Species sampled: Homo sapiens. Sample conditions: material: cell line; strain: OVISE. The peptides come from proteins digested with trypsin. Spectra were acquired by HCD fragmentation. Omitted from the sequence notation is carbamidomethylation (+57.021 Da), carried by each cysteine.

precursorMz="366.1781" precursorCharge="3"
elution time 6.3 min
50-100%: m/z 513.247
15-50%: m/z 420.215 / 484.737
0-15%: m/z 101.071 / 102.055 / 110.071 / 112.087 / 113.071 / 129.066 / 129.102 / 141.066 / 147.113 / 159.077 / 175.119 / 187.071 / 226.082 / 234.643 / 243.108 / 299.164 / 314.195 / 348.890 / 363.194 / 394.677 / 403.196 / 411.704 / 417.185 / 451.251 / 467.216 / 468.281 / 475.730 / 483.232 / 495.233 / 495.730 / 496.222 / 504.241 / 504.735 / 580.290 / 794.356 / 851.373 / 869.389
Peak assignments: 175.119 (y1 +R), 468.281 (y3 +HR), 234.643 (y3²⁺), 299.164 (y4²⁺ +E), 363.194 (y5²⁺ +Q), 420.215 (y6²⁺ +N), 484.737 (y7²⁺ +E), 513.247 (y8²⁺ +G), 129.066 (b2 +AG), 314.195 (y2-NH3), 451.251 (y3-NH3), 580.290 (y4-NH3), 411.704 (y6-NH3²⁺), 475.730 (y7-H2O²⁺), 504.241 (y8-H2O²⁺), 504.735 (y8-NH3²⁺), 101.071 (a2), 159.077 (int GE-CO), 187.071 (int GE), 243.108 (int NQ), 102.055 (Imm-E), 110.071 (Imm-H), 112.087 (Imm-R-NH3)
Top hit: AGENQEHRR, 90%
Mods: none
Formula: C42H69N19O16
Calculated monoisotopic mass: 1095.5170 Da
Error: -4.1 ppm
Organism: Homo sapiens
Measured neutral mass: 1095.512 Da
Order not fixed by the main ion series: H7-R8